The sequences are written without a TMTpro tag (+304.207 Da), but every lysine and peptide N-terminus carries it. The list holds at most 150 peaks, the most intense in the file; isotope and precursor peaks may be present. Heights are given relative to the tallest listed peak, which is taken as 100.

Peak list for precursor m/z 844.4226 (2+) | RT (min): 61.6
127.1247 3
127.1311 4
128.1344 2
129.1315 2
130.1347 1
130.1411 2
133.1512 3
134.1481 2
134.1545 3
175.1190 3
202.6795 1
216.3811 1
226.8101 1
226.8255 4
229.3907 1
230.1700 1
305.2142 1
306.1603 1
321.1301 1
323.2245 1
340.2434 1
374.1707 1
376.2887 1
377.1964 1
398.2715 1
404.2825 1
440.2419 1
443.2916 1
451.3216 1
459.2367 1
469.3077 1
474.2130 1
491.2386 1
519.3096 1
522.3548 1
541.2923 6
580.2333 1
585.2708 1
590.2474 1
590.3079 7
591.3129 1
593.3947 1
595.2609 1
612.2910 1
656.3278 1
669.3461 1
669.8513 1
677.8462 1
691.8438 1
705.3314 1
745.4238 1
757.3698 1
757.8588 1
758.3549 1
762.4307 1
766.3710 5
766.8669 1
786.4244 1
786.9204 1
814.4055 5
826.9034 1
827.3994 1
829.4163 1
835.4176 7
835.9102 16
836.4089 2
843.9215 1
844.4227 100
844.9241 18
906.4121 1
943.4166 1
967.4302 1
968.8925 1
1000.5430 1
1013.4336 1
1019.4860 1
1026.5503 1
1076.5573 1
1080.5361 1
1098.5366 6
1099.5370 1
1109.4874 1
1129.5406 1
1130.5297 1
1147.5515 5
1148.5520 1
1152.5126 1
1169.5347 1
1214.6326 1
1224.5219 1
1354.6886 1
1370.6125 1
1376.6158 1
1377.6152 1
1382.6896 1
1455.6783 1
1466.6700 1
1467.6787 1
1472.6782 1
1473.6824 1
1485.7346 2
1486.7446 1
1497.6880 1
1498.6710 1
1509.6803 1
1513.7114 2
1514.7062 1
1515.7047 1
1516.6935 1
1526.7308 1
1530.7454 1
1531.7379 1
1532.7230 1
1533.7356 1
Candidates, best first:
#1 VDQLSNDVNAMR with a sodium ion in place of a proton (+21.982 Da) (unlocalised) (0.90)
Peak identities: 127.1247 [reporter ion]; 127.1311 [reporter ion]; 128.1344 [reporter ion]; 129.1315 [reporter ion]; 130.1347 [reporter ion]; 130.1411 [reporter ion]; 133.1512 [reporter ion]; 134.1481 [reporter ion]; 134.1545 [reporter ion]; 175.1190 [y1]; 305.2142 [cleaved tag]; 306.1603 [y2]; 376.2887 [a1]; 377.1964 [y3]; 404.2825 [b1]; 474.2130 [y4-NH3]; 491.2386 [y4]; 541.2923 [b2]; 590.3079 [y5]; 591.3129 [y5 iso1]; 669.3461 [b3]; 705.3314 [y6]; 835.4176 [precursor-H2O(2+)]; 835.9102 [precursor-NH3(2+)]; 836.4089 [precursor-NH3(2+) iso1]; 844.4227 [precursor(2+)]; 844.9241 [precursor(2+) iso1]; 906.4121 [y8]; 1019.4860 [y9]; 1080.5361 [b7-H2O]; 1098.5366 [b7]; 1099.5370 [b7 iso1]; 1129.5406 [y10-H2O]; 1130.5297 [y10-NH3]; 1147.5515 [y10]; 1148.5520 [y10 iso1]; 1354.6886 [a10]; 1382.6896 [b10]; 1485.7346 [a11]; 1486.7446 [a11 iso1]; 1513.7114 [b11]; 1514.7062 [b11 iso1]; 1515.7047 [b11 iso2]

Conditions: Protease used: trypsin. Mass spectrometer: Orbitrap Fusion Lumos.